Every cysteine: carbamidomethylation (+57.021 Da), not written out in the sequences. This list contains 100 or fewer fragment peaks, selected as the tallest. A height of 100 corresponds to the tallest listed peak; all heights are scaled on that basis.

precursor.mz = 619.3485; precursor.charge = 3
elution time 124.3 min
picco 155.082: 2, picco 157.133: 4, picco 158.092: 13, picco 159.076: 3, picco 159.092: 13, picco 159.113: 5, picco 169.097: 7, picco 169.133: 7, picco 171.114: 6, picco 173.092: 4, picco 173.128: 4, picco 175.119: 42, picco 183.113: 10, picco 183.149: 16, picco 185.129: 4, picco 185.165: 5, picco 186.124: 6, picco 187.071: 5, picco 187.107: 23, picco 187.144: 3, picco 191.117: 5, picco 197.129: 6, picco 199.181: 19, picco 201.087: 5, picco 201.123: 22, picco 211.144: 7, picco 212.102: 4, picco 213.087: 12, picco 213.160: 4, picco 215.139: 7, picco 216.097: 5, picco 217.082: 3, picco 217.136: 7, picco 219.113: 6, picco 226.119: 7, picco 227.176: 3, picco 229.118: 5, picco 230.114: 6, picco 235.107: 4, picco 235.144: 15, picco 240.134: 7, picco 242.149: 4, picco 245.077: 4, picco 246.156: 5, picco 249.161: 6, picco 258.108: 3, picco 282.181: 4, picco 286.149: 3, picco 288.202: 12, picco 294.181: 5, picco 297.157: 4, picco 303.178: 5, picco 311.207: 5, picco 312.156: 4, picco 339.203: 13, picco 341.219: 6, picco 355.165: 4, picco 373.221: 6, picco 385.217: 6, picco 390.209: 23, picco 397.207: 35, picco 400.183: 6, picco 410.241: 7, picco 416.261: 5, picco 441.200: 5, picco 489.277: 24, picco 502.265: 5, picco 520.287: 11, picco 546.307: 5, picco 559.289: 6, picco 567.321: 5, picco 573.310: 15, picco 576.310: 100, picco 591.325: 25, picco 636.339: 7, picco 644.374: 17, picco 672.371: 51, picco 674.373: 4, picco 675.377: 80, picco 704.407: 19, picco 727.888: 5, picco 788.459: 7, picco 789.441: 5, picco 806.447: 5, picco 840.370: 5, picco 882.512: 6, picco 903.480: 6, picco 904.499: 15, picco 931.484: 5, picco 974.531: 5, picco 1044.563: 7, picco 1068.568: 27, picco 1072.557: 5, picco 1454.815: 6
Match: APAGIYVPLADIVSVSQR, 0.99
PTMs: none; Mass error: +1.8 ppm; Share of listed intensity explained: 65%; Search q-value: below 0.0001; Protein match: Transporter, AcrB/AcrD/AcrF family (SPO0293, Q5LX87); Species: Ruegeria pomeroyi; Measured neutral mass: 1855.024 Da; Order not fixed by the main ion series: A1-P2, P8-L9
Fragment ions: y1 at 175.119, y2 at 303.178, y3 at 390.209, y4 at 489.277, y5 at 576.310, y6 at 675.377, y7 at 788.459, y8 at 903.480, y9 at 974.531, b2 at 169.097, b3 at 240.134, b4 at 297.157, b5 at 410.241, b6 at 573.310, b7 at 672.371, b9 at 882.512, b11 at 1068.568, y1-NH3 at 158.092, y2-NH3 at 286.149, y5-NH3 at 559.289, a7 at 644.374, int LA-CO at 157.133, int AD-CO at 159.076, int VS-CO at 159.113, int VP-CO at 169.133, int GI at 171.114, int PL-CO at 183.149, int LA at 185.129, int IV-CO at 185.165, int AD at 187.071, int VS at 187.107, int VP at 197.129, int DI-CO at 201.123, int PL at 211.144, int IV at 213.160, int SQ at 216.097, int PAG at 226.119, int DI at 229.118, int AGI at 242.149, int PLA at 282.181, int PAGI at 339.203, int PLAD at 397.207, int PAGIY at 502.265

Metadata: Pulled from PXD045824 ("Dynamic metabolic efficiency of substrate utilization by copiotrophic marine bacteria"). Species listed for the study: Alteromonas macleodii and Ruegeria pomeroyi DSS-3. Sample details: strain: DSS-3; material: cells; medium: acetate. Proteolysis: trypsin. Data were collected on Orbitrap Fusion.